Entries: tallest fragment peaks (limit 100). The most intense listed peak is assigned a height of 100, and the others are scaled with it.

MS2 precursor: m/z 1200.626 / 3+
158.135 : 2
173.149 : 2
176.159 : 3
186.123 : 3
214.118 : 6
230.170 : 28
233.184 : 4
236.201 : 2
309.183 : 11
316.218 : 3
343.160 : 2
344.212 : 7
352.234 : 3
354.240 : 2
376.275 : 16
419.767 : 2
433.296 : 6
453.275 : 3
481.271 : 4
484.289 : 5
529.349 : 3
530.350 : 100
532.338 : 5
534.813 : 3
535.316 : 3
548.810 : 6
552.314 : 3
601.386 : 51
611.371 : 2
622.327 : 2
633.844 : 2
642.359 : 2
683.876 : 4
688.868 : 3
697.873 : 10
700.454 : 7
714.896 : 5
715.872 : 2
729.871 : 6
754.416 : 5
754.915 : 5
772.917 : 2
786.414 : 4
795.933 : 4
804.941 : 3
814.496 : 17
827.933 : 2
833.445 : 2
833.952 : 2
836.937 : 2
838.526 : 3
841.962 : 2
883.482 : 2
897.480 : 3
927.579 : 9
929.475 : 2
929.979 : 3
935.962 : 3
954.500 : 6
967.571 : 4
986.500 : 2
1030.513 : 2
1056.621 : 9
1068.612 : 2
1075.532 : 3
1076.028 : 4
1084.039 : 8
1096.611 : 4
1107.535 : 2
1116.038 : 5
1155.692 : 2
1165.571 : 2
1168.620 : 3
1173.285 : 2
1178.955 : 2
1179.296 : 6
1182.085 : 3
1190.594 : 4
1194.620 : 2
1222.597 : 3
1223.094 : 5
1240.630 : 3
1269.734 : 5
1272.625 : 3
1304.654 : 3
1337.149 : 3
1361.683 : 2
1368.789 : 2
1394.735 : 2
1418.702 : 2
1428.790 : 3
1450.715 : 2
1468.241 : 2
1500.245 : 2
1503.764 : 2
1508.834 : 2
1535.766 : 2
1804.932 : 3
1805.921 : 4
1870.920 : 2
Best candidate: (+229.16)-NHK(+229.16)EEM(+15.99)SQLTGQNSGDVNVEINVAPGK(+229.16) as its M+1 isotope [75%]; or (+229.16)-NHK(+229.16)EEM(+15.99)SQLTGQNSGDVN(+0.98)VEINVAPGK(+229.16) [10%]
A deamidated peptide is hard to tell from a heavier isotope of the unmodified one.
Protein: Keratin, type I cytoskeletal 9 (KRT9, P35527)
Precursor neutral mass: 3598.856 Da (M+1 peak)
Peaks accounted for under the best match:
186.123	internal-VN-CO
214.118	internal-VN
230.170	cleaved tag
316.218	a1
343.160	internal-NVE
344.212	b1
376.275	y1
419.767	b3^2
433.296	y2
453.275	a2
481.271	b2
484.289	b4^2
530.350	y3
548.810	b5^2
601.386	y4
622.327	b6^2
700.454	y5
729.871	b8^2
786.414	b9^2
814.496	y6
827.933	b10-H2O^2
836.937	b10^2
838.526	b3
927.579	y7
929.475	b12^2
929.979	b12^2 M+1
967.571	b4
986.500	b13^2
1056.621	y8
1068.612	a5
1096.611	b5
1107.535	b16-NH3^2
1116.038	b16^2
1155.692	y9
1165.571	b17^2
1178.955	precursor-CH4SO^3
1179.296	precursor-CH4SO^3 M+1
1194.620	precursor-NH3^3
1222.597	b18^2
1223.094	b18^2 M+1
1269.734	y10
1368.789	y11
1394.735	b8-CH4SO

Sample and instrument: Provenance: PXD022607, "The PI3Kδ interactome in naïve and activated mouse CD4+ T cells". Taxonomy: Mus musculus. Proteins were proteolysed with trypsin. MS instrument: Q Exactive Plus | fragmentation: HCD.